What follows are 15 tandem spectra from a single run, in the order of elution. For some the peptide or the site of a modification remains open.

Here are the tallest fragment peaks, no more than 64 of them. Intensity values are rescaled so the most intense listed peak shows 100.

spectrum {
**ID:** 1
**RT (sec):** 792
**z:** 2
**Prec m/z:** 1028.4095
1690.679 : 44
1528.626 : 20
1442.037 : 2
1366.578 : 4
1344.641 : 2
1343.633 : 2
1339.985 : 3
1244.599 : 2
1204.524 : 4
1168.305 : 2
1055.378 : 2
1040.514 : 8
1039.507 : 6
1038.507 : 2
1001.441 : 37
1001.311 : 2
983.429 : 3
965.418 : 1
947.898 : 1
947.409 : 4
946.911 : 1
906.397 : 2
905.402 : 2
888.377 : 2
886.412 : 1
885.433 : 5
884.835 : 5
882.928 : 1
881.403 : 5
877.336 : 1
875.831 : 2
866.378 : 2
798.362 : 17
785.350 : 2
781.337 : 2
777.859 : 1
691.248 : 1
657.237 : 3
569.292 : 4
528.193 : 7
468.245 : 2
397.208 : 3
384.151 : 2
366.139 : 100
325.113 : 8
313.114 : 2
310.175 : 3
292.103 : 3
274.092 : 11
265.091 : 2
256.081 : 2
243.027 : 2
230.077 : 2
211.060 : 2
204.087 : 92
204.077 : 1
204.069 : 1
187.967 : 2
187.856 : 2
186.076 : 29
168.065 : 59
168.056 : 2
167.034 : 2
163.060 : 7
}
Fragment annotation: 310.18 y2 +YK, 397.21 y3 +S, 468.25 y4 +A, 569.29 y5 +T, 230.08 b2 +ND, 313.11 b3-H2O, 384.15 b4-H2O, 168.07 HexNAc-2H2O oxonium, 186.08 HexNAc-H2O oxonium, 204.09 HexNAc oxonium, 366.14 HexHexNAc oxonium, 528.19 Hex2HexNAc oxonium, 798.36 Y0, 1001.44 Y1, 1204.52 Y2, 1366.58 Y3, 1528.63 Y4, 1690.68 Y5
Proposed sequence: NDTASYK carrying about 1257 Da of N-glycan of unsettled composition
Reliability: fairly high

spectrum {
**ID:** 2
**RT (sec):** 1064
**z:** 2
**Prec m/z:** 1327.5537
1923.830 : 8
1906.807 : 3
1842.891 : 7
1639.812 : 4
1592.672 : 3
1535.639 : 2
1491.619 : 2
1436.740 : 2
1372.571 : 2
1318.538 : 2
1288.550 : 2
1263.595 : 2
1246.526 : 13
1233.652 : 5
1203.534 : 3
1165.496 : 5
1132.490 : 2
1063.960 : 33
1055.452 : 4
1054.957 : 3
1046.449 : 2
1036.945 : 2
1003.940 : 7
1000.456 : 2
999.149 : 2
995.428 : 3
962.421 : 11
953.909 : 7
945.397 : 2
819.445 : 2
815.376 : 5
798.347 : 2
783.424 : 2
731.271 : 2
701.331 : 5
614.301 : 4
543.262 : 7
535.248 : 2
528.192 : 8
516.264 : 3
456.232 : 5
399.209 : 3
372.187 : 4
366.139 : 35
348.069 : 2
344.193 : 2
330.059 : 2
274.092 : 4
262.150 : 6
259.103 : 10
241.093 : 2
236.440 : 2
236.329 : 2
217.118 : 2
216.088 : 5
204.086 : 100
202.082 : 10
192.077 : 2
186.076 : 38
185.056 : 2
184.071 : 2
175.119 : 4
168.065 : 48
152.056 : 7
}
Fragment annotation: 175.12 y1 +R, 262.15 y2 +S, 399.21 y3 +H, 456.23 y4 +G, 543.26 y5 +S, 614.30 y6 +A, 701.33 y7 +S, 815.38 y8 +N, 1000.46 y10 +AN, 1288.55 y12 +C[Carbamidomethyl]Q, 202.08 b2 +NS, 259.10 b3 +G, 372.19 b4 +L, 535.25 b5 +Y, 995.43 b9, 798.35 y8-NH3, 1372.57 y13-NH3, 1535.64 y14-NH3, 184.07 b2-H2O, 185.06 b2-NH3, 241.09 b3-H2O, 344.19 a4, 168.07 HexNAc-2H2O oxonium, 186.08 HexNAc-H2O oxonium, 204.09 HexNAc oxonium, 366.14 HexHexNAc oxonium, 528.19 Hex2HexNAc oxonium, 962.42 Y0^2+, 1063.96 Y1^2+, 1165.50 Y2^2+, 1246.53 Y3^2+, 1923.83 Y0
Proposed sequence: NSGLYTC[Carbamidomethyl]QAN[Glycan:HexNAc2Hex2]NSASGHSR
Reliability: fairly high

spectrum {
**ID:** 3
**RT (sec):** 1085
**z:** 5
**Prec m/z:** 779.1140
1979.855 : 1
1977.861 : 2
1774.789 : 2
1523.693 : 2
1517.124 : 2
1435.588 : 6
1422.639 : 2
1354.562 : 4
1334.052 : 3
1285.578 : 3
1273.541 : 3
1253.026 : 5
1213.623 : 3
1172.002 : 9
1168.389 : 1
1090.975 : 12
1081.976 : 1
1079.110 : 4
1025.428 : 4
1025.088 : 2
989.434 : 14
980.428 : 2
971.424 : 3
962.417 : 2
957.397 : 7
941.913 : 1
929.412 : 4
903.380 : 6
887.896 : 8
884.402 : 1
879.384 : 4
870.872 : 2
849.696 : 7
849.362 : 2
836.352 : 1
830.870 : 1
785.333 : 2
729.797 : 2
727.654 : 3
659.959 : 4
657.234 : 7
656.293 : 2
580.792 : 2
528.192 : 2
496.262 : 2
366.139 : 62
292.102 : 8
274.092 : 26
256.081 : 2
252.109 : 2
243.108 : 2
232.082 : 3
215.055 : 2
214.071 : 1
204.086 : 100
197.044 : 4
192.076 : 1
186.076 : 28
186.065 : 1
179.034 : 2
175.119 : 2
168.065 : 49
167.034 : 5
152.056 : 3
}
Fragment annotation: 175.12 y1 +R, 496.26 y4 +PSH, 656.29 y5 +C[Carbamidomethyl], 785.33 y6 +E, 884.40 y7 +V, 1285.58 y11, 1422.64 y12 +H, 1523.69 y13 +T, 830.87 y14^2+ +H, 252.11 b2 +NH, 168.07 HexNAc-2H2O oxonium, 186.08 HexNAc-H2O oxonium, 204.09 HexNAc oxonium, 274.09 NeuAc-H2O oxonium, 292.10 NeuAc oxonium, 366.14 HexHexNAc oxonium, 528.19 Hex2HexNAc oxonium, 657.23 HexHexNAcNeuAc oxonium, 659.96 Y1^3+, 727.65 Y2^3+, 887.90 Y0^2+, 989.43 Y1^2+, 1090.98 Y2^2+, 1172.00 Y3^2+, 1253.03 Y4^2+, 1334.05 Y5^2+, 1774.79 Y0, 1977.86 Y1
Proposed sequence: N[Glycan:HexNAc5Hex5NeuAc1]HTHGAC[Carbamidomethyl]LVEC[Carbamidomethyl]PSHR
Reliability: fairly high

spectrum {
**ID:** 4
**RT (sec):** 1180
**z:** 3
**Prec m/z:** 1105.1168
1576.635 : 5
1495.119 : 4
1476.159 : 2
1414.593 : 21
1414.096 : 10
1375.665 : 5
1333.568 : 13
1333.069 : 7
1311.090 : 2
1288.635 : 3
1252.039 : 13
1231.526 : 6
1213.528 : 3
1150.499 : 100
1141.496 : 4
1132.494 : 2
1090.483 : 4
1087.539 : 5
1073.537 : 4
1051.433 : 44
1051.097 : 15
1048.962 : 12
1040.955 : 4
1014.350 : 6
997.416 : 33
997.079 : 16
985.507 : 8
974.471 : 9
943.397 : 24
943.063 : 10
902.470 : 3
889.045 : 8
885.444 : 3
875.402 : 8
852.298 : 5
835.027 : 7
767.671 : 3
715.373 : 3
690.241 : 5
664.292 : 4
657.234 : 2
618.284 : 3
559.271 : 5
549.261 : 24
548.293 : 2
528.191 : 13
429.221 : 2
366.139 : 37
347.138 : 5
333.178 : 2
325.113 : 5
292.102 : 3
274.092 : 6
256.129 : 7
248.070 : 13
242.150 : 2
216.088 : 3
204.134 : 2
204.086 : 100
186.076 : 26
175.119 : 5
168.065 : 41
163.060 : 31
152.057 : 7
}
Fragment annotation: 204.13 y2 +GK, 333.18 y3 +E, 559.27 y5 +PE, 715.37 y6 +R, 875.40 y7 +C[Carbamidomethyl], 974.47 y8 +V, 1073.54 y9 +V, 1288.64 y11 +SQ, 1375.67 y12 +S, 248.07 b2 +SC[Carbamidomethyl], 347.14 b3 +V, 168.07 HexNAc-2H2O oxonium, 186.08 HexNAc-H2O oxonium, 204.09 HexNAc oxonium, 366.14 HexHexNAc oxonium, 528.19 Hex2HexNAc oxonium, 835.03 Y2^3+, 889.05 Y3^3+, 943.06 Y4^3+, 997.08 Y5^3+, 1048.96 Y0^2+, 1150.50 Y1^2+, 1252.04 Y2^2+, 1333.07 Y3^2+, 1414.10 Y4^2+, 1495.12 Y5^2+, 943.40 Y4^3+ 13C, 997.42 Y5^3+ 13C, 1333.57 Y3^2+ 13C, 1414.59 Y4^2+ 13C
Proposed sequence: SC[Carbamidomethyl]VC[Carbamidomethyl]TNSSQVVC[Carbamidomethyl]RPEEGK with an N-glycan of about 1216 Da, composition not settled
Reliability: fairly high

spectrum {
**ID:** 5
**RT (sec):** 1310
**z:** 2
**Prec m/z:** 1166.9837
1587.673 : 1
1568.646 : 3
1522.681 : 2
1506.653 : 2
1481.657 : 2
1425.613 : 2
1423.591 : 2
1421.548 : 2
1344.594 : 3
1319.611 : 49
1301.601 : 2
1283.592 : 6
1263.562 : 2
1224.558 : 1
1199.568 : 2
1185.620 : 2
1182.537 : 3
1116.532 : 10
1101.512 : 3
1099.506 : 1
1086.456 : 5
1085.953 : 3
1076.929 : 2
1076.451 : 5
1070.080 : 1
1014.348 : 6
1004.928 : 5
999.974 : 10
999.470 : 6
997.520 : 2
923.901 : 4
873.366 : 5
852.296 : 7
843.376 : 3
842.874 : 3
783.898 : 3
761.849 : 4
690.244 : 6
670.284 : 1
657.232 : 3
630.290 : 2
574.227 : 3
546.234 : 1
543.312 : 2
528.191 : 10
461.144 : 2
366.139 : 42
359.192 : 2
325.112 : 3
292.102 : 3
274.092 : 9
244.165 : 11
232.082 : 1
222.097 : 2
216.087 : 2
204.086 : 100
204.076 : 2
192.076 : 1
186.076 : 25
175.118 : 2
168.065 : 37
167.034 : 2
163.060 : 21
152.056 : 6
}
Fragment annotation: 244.17 y2 +PK, 359.19 y3 +D, 543.31 y5 +LA, 461.14 b4, 574.23 b5 +I, 873.37 b8 +LAD, 670.28 b6-NH3, 546.23 a5, 168.07 HexNAc-2H2O oxonium, 186.08 HexNAc-H2O oxonium, 204.09 HexNAc oxonium, 366.14 HexHexNAc oxonium, 528.19 Hex2HexNAc oxonium, 761.85 Y2^2+, 842.87 Y3^2+, 923.90 Y4^2+, 1004.93 Y5^2+, 1116.53 Y0, 1319.61 Y1, 1522.68 Y2, 843.38 Y3^2+ 13C
Proposed sequence: NEC[Carbamidomethyl]GILADPK plus an N-glycan near 1216 Da; its composition is open
Reliability: fairly high

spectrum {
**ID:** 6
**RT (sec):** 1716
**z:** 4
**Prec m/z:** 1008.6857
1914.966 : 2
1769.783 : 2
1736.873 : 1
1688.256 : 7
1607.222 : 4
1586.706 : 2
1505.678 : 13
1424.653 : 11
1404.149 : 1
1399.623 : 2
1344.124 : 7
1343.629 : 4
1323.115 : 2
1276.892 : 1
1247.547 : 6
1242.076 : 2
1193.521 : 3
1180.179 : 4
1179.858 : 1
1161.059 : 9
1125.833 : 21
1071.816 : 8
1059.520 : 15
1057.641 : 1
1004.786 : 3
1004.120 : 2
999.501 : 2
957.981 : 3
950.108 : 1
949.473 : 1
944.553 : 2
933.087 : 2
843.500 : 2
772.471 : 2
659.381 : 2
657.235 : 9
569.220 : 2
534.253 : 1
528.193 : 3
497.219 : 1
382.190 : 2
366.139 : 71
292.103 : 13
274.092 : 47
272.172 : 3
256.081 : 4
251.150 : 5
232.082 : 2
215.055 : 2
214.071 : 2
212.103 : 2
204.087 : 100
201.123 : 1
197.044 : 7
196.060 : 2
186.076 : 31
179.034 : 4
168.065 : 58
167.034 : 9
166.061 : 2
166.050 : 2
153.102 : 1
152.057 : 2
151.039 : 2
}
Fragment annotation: 272.17 y2 +PR, 659.38 y6, 772.47 y7 +L, 843.50 y8 +A, 944.55 y9 +T, 1057.64 y10 +L, 251.15 b2 +IH, 382.19 b3 +M, 497.22 b4 +D, 168.07 HexNAc-2H2O oxonium, 186.08 HexNAc-H2O oxonium, 204.09 HexNAc oxonium, 274.09 NeuAc-H2O oxonium, 292.10 NeuAc oxonium, 366.14 HexHexNAc oxonium, 528.19 Hex2HexNAc oxonium, 657.24 HexHexNAcNeuAc oxonium, 957.98 Y0^2+, 1059.52 Y1^2+, 1161.06 Y2^2+, 1242.08 Y3^2+, 1323.12 Y4^2+, 1404.15 Y5^2+, 1914.97 Y0
Proposed sequence: IHMDC[Carbamidomethyl]SN[Glycan:HexNAc5Hex5NeuAc1]LTALATSKPR
Reliability: fairly high

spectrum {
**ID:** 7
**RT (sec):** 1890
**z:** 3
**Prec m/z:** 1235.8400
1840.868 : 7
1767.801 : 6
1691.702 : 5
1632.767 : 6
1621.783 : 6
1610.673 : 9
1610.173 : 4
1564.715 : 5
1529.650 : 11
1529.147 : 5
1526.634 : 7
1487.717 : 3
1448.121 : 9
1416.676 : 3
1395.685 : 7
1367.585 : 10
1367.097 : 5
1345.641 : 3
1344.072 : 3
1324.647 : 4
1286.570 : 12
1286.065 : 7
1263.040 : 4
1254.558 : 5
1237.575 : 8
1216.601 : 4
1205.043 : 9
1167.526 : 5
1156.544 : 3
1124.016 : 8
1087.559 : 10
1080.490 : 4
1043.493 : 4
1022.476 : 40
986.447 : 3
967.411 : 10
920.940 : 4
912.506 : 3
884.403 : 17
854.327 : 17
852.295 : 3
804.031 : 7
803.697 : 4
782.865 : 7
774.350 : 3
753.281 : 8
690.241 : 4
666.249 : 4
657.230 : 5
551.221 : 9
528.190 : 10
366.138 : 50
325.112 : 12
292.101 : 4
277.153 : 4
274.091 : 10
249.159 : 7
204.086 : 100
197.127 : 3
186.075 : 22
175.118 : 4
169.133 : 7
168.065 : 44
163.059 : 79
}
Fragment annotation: 175.12 y1 +R, 551.22 y4 +C[Carbamidomethyl]SE, 666.25 y5 +D, 753.28 y6 +S, 854.33 y7 +T, 967.41 y8 +L, 1080.49 y9 +L, 1167.53 y10 +S, 1254.56 y11 +S, 1564.72 y14 +PVN, 782.87 y14^2+, 277.15 b2 +YL, 325.11 y5-NH3^2+, 774.35 y14-NH3^2+, 249.16 a2, 168.07 HexNAc-2H2O oxonium, 186.08 HexNAc-H2O oxonium, 204.09 HexNAc oxonium, 366.14 HexHexNAc oxonium, 528.19 Hex2HexNAc oxonium, 803.70 Y3^3+, 920.94 Y0^2+, 1022.48 Y1^2+, 1124.02 Y2^2+, 1205.04 Y3^2+, 1286.07 Y4^2+, 1367.10 Y5^2+, 1840.87 Y0, 169.13 internal-PV-CO, 197.13 internal-PV, 804.03 Y3^3+ 13C, 1286.57 Y4^2+ 13C
Proposed sequence: YLPVNSSLLTSDC[Carbamidomethyl]SER, glycosylated (about 1865 Da of glycan, composition uncertain)
Reliability: fairly high

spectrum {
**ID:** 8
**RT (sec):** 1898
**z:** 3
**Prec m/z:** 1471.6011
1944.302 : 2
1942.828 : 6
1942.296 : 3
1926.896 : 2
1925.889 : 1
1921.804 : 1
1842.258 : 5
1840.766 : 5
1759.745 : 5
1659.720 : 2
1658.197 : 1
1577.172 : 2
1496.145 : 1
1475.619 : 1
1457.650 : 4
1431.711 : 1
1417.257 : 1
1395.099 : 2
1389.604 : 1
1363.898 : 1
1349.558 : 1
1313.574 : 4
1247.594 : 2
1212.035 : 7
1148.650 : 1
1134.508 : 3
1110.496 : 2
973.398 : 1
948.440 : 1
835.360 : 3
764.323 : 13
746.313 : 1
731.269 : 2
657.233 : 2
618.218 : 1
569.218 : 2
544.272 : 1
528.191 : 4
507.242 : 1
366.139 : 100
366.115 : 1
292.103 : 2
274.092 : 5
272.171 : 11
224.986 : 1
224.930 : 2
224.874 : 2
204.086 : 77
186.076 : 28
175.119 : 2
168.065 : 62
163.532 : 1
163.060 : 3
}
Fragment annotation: 507.24 y5, 764.32 y7 +PC[Carbamidomethyl], 835.36 y8 +A, 948.44 y9 +L, 1134.51 y11 +GE, 1247.59 y12 +L, 1431.71 y14 +AL, 973.40 b9, 746.31 y7-H2O, 292.10 b3-H2O, 1840.77 b18-NH3, 168.07 HexNAc-2H2O oxonium, 186.08 HexNAc-H2O oxonium, 204.09 HexNAc oxonium, 366.14 HexHexNAc oxonium, 528.19 Hex2HexNAc oxonium, 1110.50 Y0^2+, 1212.04 Y1^2+, 1313.57 Y2^2+, 1475.62 Y4^2+, 618.22 internal-PC[Carbamidomethyl]GSTD
Proposed sequence: GDHNDSYALLGELAPC[Carbamidomethyl]GSTDK with an N-glycan of about 2191 Da, composition not settled, taking the precursor as the M+2 isotope peak
Reliability: fairly high

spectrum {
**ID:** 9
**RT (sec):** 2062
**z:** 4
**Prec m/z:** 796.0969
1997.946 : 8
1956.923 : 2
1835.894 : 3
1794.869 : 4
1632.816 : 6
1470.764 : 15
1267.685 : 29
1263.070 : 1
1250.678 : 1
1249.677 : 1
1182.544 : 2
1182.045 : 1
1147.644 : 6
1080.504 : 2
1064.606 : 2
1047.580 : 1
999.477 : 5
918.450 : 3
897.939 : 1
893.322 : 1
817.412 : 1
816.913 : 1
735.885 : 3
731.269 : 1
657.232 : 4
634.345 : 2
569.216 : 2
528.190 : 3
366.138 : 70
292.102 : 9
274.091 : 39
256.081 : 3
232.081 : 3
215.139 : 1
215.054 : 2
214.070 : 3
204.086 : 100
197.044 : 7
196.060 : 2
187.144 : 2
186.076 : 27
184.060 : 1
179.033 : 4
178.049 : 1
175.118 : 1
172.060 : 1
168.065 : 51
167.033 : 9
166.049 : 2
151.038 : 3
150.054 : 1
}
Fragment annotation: 175.12 y1 +R, 215.14 b2 +TL, 187.14 a2, 168.07 HexNAc-2H2O oxonium, 186.08 HexNAc-H2O oxonium, 204.09 HexNAc oxonium, 274.09 NeuAc-H2O oxonium, 292.10 NeuAc oxonium, 366.14 HexHexNAc oxonium, 528.19 Hex2HexNAc oxonium, 634.35 Y1^2+, 657.23 HexHexNAcNeuAc oxonium, 735.89 Y2^2+, 816.91 Y3^2+, 897.94 Y4^2+, 1064.61 Y0, 1267.69 Y1, 1470.76 Y2, 1632.82 Y3, 1794.87 Y4, 1956.92 Y5, 817.41 Y3^2+ 13C
Proposed sequence: TLTLFN[Glycan:HexNAc5Hex5NeuAc1]VTR
Reliability: fairly high

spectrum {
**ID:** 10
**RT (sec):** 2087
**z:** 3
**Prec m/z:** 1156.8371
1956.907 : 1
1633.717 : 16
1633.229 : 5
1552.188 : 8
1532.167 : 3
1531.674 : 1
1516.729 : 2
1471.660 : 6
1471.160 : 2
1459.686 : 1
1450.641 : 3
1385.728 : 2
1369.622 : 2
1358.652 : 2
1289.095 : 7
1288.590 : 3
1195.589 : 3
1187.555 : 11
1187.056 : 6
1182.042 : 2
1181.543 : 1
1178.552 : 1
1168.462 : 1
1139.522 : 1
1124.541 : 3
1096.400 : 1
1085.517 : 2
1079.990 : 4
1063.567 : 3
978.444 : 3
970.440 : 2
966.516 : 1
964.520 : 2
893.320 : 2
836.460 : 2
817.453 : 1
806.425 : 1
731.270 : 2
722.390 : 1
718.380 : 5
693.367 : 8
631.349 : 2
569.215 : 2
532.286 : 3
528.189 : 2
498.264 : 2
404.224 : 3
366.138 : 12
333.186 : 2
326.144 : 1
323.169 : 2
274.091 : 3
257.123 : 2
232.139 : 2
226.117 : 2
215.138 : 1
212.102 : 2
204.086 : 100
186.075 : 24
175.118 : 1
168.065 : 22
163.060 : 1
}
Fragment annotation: 175.12 y1 +R, 232.14 y2 +G, 333.19 y3 +T, 404.22 y4 +A, 631.35 y6 +NL, 718.38 y7 +S, 817.45 y8 +V, 964.52 y9 +F, 1124.54 y10 +C[Carbamidomethyl], 1195.59 y11 +A, 1358.65 y12 +Y, 1459.69 y13 +T, 1516.73 y14 +G, 978.44 y18^2+, 215.14 b2 +IT, 1178.55 y11-NH3, 168.07 HexNAc-2H2O oxonium, 186.08 HexNAc-H2O oxonium, 204.09 HexNAc oxonium, 366.14 HexHexNAc oxonium, 528.19 Hex2HexNAc oxonium, 1085.52 Y0^2+, 1187.06 Y1^2+, 1288.59 Y2^2+, 1369.62 Y3^2+, 1450.64 Y4^2+, 1531.67 Y5^2+, 212.10 internal-PN, 326.14 internal-PNN, 1187.56 Y1^2+ 13C, 1289.10 Y2^2+ 13C, 1532.17 Y5^2+ 13C
Proposed sequence: ITPNNN[Glycan:HexNAc4Hex3]GTYAC[Carbamidomethyl]FVSNLATGR
Reliability: fairly high

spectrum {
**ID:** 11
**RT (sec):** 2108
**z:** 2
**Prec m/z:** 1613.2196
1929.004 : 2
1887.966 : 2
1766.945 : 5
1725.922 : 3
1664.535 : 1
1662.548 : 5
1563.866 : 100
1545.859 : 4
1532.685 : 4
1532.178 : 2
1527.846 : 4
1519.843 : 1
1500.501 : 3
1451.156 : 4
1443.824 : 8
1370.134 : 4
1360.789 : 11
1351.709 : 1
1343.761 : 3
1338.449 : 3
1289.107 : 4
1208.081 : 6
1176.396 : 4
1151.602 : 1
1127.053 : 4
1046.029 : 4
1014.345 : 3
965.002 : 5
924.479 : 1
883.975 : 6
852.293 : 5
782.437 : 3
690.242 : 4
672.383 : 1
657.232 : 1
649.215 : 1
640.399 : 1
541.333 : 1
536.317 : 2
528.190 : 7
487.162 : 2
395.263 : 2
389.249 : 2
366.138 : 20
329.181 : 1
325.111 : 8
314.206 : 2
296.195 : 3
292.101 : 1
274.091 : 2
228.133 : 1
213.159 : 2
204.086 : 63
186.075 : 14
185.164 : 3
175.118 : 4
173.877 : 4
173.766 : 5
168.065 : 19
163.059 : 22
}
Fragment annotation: 175.12 y1 +R, 389.25 y3 +TL, 536.32 y4 +F, 213.16 b2 +VI, 314.21 b3 +T, 541.33 b5 +VQ, 640.40 b6 +V, 296.20 b3-H2O, 395.26 b4-H2O, 185.16 a2, 168.07 HexNAc-2H2O oxonium, 186.08 HexNAc-H2O oxonium, 204.09 HexNAc oxonium, 366.14 HexHexNAc oxonium, 528.19 Hex2HexNAc oxonium, 782.44 Y1^2+, 883.98 Y2^2+, 965.00 Y3^2+, 1046.03 Y4^2+, 1127.05 Y5^2+, 1360.79 Y0, 1563.87 Y1, 1766.95 Y2, 1929.00 Y3, 228.13 internal-VQ, 329.18 internal-TVQ
Proposed sequence: VITVQVANFTLR, glycosylated (about 1865 Da of glycan, composition uncertain)
Reliability: fairly high

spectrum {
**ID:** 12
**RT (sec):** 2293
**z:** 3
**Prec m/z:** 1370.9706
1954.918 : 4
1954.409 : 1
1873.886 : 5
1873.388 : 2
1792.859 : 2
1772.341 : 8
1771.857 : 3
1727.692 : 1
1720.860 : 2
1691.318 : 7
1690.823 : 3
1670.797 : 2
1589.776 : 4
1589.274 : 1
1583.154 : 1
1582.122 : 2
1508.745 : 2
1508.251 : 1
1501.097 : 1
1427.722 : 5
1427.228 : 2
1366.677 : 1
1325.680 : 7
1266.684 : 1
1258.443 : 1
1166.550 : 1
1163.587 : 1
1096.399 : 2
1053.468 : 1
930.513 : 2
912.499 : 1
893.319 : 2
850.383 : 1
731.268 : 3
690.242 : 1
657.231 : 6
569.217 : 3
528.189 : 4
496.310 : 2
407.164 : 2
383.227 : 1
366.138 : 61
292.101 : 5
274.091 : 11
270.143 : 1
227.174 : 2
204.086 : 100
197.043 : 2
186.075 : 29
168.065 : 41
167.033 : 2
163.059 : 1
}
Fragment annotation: nothing assigned
Proposed sequence: not identified

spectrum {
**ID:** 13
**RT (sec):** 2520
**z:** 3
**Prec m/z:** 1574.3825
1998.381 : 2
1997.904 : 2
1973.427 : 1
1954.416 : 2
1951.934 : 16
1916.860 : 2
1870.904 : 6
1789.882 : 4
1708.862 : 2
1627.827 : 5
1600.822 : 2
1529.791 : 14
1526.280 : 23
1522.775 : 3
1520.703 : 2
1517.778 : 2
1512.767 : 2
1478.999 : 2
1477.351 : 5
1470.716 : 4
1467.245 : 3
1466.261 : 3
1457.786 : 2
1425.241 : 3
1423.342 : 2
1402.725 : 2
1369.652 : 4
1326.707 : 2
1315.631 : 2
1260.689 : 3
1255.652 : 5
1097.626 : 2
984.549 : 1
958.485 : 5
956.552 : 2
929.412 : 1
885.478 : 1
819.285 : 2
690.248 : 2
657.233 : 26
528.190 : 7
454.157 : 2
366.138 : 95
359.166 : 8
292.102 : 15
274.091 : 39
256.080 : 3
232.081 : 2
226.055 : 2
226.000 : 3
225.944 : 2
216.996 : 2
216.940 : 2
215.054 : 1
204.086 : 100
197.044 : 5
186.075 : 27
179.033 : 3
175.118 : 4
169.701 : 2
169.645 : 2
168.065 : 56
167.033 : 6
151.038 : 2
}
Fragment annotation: 175.12 y1 +R, 359.17 b3 +RSD, 885.48 b8, 984.55 b9 +V, 1097.63 b10 +L, 1260.69 b11 +Y, 1529.79 b14 +GPD, 1600.82 b15 +A, 1512.77 b14-NH3, 956.55 a9, 168.07 HexNAc-2H2O oxonium, 186.08 HexNAc-H2O oxonium, 204.09 HexNAc oxonium, 274.09 NeuAc-H2O oxonium, 292.10 NeuAc oxonium, 366.14 HexHexNAc oxonium, 528.19 Hex2HexNAc oxonium, 657.23 HexHexNAcNeuAc oxonium, 1526.28 Y1^2+, 1627.83 Y2^2+, 1789.88 Y4^2+, 1870.90 Y5^2+
Proposed sequence: RSDSVILNVLYGPDAPTISPLN[Glycan:HexNAc3Hex6NeuAc1]TSYR
Reliability: fairly high

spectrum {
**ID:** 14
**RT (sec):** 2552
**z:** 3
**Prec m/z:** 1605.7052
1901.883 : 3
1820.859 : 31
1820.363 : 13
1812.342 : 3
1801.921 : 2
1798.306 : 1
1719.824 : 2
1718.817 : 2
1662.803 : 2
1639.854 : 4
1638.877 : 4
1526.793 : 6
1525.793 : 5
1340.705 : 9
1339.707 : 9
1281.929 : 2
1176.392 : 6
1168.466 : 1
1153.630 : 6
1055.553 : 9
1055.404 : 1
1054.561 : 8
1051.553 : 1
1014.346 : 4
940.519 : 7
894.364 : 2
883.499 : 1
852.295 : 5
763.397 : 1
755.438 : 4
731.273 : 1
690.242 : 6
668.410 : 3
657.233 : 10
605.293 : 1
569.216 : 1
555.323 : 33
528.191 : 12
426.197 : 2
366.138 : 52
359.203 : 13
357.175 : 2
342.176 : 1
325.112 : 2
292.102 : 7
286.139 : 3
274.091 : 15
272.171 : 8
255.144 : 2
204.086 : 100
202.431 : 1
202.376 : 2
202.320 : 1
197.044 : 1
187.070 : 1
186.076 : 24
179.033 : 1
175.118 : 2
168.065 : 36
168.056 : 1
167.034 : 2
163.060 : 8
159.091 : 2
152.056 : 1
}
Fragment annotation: 175.12 y1 +R, 272.17 y2 +P, 359.20 y3 +S, 555.32 y5 +PV, 668.41 y6 +L, 755.44 y7 +S, 883.50 y8 +Q, 940.52 y9 +G, 1054.56 y10 +N, 1153.63 y11 +V, 1339.71 y12 +W, 1525.79 y13 +W, 763.40 y13^2+, 1638.88 y14 +L, 1801.92 y15 +Y, 187.07 b2 +DA, 286.14 b3 +V, 357.18 b4 +A, 605.29 b6 +FT, 894.36 b8 +C[Carbamidomethyl]E, 255.14 y2-NH3, 342.18 y3-NH3, 168.07 HexNAc-2H2O oxonium, 186.08 HexNAc-H2O oxonium, 204.09 HexNAc oxonium, 366.14 HexHexNAc oxonium, 528.19 Hex2HexNAc oxonium, 1718.82 Y0^2+, 1820.36 Y1^2+, 426.20 internal-PEAQ, 159.09 Imm-W, 1340.71 y12 13C, 1526.79 y13 13C, 1820.86 Y1^2+ 13C
Proposed sequence: DAVAFTC[Carbamidomethyl]EPEAQNTTYLWWVNGQSLPVSPR, glycosylated (about 1378 Da of glycan, composition uncertain)
Reliability: fairly high

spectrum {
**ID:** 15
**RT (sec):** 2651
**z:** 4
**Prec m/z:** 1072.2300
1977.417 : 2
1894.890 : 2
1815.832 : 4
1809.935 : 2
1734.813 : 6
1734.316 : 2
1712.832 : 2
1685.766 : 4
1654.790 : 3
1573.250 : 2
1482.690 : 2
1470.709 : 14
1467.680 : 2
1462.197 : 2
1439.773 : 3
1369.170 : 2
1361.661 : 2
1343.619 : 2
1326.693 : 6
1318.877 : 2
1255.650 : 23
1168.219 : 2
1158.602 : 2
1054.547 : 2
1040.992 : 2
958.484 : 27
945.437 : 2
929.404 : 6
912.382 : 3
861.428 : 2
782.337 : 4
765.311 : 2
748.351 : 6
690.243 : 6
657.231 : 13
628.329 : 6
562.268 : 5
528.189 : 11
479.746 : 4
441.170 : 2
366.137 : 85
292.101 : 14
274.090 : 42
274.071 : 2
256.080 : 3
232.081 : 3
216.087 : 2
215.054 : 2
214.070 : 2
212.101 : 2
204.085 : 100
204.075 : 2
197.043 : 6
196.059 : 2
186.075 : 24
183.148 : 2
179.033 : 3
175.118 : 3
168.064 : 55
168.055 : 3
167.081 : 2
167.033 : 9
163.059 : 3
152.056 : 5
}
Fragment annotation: 175.12 y1 +R, 562.27 y5, 748.35 y6 +W, 861.43 y7 +I, 958.48 y8 +P, 479.75 y8^2+, 1158.60 y10 +SI, 1255.65 y11 +P, 628.33 y11^2+, 1326.69 y12 +A, 1439.77 y13 +L, 212.10 b2 +NP, 782.34 b7, 929.40 b8 +F, 1482.69 b14, 1054.55 y9-NH3, 765.31 b7-NH3, 912.38 b8-NH3, 168.06 HexNAc-2H2O oxonium, 186.08 HexNAc-H2O oxonium, 204.09 HexNAc oxonium, 274.09 NeuAc-H2O oxonium, 292.10 NeuAc oxonium, 366.14 HexHexNAc oxonium, 528.19 Hex2HexNAc oxonium, 657.23 HexHexNAcNeuAc oxonium, 1369.17 Y0^2+, 1470.71 Y1^2+, 1734.32 Y4^2+, 441.17 internal-PNND, 1734.81 Y4^2+ 13C
Proposed sequence: NPNNDQVFPN[Glycan:HexNAc3Hex4NeuAc1]GTLAPSIPIWGGSWR
Reliability: fairly high

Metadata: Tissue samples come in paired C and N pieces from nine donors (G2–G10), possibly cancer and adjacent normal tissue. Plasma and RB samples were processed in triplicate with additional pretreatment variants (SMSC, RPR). Proteins were subjected to digestion with trypsin. These are HCD spectra.